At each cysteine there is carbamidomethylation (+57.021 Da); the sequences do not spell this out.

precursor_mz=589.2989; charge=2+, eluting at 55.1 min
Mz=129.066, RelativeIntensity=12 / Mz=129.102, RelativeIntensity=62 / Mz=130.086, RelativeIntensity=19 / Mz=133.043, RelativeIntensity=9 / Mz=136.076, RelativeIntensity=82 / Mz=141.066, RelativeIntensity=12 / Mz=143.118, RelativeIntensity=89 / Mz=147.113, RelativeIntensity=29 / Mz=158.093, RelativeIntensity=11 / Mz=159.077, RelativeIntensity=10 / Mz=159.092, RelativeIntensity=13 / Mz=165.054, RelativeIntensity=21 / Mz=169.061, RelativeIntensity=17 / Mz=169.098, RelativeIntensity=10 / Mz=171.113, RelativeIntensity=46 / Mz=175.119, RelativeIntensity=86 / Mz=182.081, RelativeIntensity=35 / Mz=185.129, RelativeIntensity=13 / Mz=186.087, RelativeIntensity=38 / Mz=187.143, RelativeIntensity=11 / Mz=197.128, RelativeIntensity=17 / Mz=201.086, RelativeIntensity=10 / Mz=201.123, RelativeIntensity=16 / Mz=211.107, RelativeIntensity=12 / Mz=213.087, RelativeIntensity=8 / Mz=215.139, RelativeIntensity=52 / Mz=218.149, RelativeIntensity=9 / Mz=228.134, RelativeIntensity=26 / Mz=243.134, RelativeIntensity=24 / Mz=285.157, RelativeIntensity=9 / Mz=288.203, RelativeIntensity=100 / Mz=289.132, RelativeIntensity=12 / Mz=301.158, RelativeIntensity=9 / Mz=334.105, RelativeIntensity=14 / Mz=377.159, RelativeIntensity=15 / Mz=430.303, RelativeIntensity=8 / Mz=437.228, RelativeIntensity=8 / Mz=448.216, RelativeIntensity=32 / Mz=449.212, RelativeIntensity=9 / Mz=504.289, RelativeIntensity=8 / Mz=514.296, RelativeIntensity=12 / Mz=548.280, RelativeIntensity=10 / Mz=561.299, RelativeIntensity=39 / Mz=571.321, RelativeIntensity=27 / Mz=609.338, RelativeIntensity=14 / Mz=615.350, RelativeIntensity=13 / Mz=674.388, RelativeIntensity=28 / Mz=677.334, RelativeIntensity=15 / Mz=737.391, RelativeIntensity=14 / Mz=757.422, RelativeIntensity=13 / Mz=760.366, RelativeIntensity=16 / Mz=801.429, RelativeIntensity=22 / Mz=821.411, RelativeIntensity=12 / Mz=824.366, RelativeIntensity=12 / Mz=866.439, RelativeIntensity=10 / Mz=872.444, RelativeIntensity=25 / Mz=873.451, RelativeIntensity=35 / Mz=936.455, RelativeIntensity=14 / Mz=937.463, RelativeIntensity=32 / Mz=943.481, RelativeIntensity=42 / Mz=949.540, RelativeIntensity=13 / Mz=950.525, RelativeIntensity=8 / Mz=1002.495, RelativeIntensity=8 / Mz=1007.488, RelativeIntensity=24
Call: AVADM(+15.99)LLSGER [0.99]
Modifications: oxidation on M5; Intensity explained: 32%; Protein: NADH-quinone oxidoreductase (nuoG, Q1LPV7); Residues: 460-470; Species: Cupriavidus metallidurans; Residues whose order the peaks leave open: A1-V2, S8-E10
Peak identities: 143.12 a2 | 175.12 y1 | 171.11 b2 | 943.48 y9-CH4SO | 561.30 y5 | 448.22 y4 | 674.39 y6 | 872.44 y8-CH4SO | 1007.49 y9 | 334.11 internal ADM(+15.99) | 936.46 y8 | 757.42 y7-CH4SO | 821.41 y7 | 158.09 y1-NH3

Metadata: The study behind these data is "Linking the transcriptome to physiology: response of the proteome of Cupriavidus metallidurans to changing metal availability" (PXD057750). The specimen is from Cupriavidus metallidurans CH34. Experimental condition: medium: Tris-buffered mineral salt medium with sodium gluconate. Proteins were digested with trypsin. Fragment spectra were generated by HCD and measured on Orbitrap Exploris 480.